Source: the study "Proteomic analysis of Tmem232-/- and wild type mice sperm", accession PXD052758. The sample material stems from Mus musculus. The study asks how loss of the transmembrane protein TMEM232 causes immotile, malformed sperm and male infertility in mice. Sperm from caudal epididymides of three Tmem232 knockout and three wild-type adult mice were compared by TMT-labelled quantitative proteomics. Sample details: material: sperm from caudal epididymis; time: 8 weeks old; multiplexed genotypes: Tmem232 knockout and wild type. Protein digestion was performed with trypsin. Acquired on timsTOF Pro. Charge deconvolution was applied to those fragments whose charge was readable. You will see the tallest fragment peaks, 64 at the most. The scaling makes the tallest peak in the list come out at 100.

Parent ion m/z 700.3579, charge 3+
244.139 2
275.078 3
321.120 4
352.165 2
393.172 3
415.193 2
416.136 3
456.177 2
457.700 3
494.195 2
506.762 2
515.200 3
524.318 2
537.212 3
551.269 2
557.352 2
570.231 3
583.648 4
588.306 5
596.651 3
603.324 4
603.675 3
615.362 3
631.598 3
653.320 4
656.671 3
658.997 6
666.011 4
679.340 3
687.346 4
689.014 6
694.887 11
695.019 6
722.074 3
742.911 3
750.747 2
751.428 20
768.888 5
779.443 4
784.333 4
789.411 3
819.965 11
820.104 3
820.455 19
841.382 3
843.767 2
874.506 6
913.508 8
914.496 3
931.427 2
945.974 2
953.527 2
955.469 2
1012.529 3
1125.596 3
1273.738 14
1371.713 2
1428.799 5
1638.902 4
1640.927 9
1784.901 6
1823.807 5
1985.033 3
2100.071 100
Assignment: NC(+57.02)WHLDAATRPTFLQLR (prob. 0.90)
Chemical formula: C93H143N29O25S
Theoretical neutral mass: 2098.0531 Da
Organism: Mus musculus
Precursor neutral mass: 2098.052 Da
Peak labels:
244.139 2 ?
275.078 3 b2
321.120 4 ?
352.165 2 ?
393.172 3 ?
415.193 2 ?
416.136 3 ?
456.177 2 ?
457.700 3 ?
494.195 2 ?
506.762 2 ?
515.200 3 ?
524.318 2 ?
537.212 3 ?
551.269 2 ?
557.352 2 ?
570.231 3 ?
583.648 4 ?
588.306 5 ?
596.651 3 ?
603.324 4 ?
603.675 3 ?
615.362 3 ?
631.598 3 ?
653.320 4 ?
656.671 3 ?
658.997 6 ?
666.011 4 ?
679.340 3 ?
687.346 4 ?
689.014 6 ?
694.887 11 y12²⁺
695.019 6 ?
722.074 3 ?
742.911 3 y13-NH3²⁺
750.747 2 ?
751.428 20 y13²⁺
768.888 5 ?
779.443 4 ?
784.333 4 ?
789.411 3 ?
819.965 11 y14²⁺
820.104 3 ?
820.455 19 ?
841.382 3 ?
843.767 2 ?
874.506 6 y7
913.508 8 ?
914.496 3 ?
931.427 2 ?
945.974 2 ?
953.527 2 ?
955.469 2 ?
1012.529 3 ?
1125.596 3 ?
1273.738 14 y11
1371.713 2 y12-NH3
1428.799 5 ?
1638.902 4 y14
1640.927 9 ?
1784.901 6 ?
1823.807 5 ?
1985.033 3 y16
2100.071 100 ?